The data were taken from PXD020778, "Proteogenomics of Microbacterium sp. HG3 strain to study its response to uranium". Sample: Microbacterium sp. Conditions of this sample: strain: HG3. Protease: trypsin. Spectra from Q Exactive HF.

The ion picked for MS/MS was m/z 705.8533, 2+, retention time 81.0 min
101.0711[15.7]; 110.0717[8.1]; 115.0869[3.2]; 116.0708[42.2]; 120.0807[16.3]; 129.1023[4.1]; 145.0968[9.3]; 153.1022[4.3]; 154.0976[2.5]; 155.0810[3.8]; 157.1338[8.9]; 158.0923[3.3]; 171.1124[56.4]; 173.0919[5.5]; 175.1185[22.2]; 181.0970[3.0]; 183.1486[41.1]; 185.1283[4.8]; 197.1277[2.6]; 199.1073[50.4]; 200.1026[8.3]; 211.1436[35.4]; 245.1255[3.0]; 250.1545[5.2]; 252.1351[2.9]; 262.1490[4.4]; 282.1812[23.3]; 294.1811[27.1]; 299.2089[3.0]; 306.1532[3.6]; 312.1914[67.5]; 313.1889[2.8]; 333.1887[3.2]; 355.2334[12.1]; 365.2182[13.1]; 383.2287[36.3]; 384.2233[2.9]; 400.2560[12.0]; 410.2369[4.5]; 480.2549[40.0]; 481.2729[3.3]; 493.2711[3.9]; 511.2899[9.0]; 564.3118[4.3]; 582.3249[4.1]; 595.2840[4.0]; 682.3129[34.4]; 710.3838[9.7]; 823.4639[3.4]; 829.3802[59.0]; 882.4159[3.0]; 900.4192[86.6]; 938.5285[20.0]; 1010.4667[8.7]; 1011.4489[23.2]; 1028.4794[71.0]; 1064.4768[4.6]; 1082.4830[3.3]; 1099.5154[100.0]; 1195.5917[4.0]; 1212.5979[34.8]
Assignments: 175.1185 y1; 262.1490 y2; 333.1887 y3; 480.2549 y4; 595.2840 y5; 682.3129 y6; 829.3802 y7; 900.4192 y8; 1028.4794 y9; 1099.5154 y10; 1212.5979 y11; 199.1073 b2; 312.1914 b3; 383.2287 b4; 511.2899 b5; 582.3249 b6; 158.0923 y1-NH3; 245.1255 y2-NH3; 882.4159 y8-H2O; 1010.4667 y9-H2O; 1011.4489 y9-NH3; 1082.4830 y10-NH3; 181.0970 b2-H2O; 294.1811 b3-H2O; 365.2182 b4-H2O; 493.2711 b5-H2O; 564.3118 b6-H2O; 171.1124 a2; 355.2334 a4; 157.1338 LA-CO internal; 183.1486 PL-CO internal; 185.1283 LA internal; 200.1026 AQ internal; 211.1436 PL internal; 282.1812 PLA internal; 313.1889 LAQ internal; 384.2233 LAQA internal; 410.2369 PLAQ internal; 481.2729 PLAQA internal; 101.0711 Imm-Q; 120.0807 Imm-F
Potential peptides: {"TPLAQAFSDFASR": 0.99}
PTMs: none
Elemental formula: C63H95N17O20
Share of listed intensity explained: 86%
Measured neutral mass: 1409.692 Da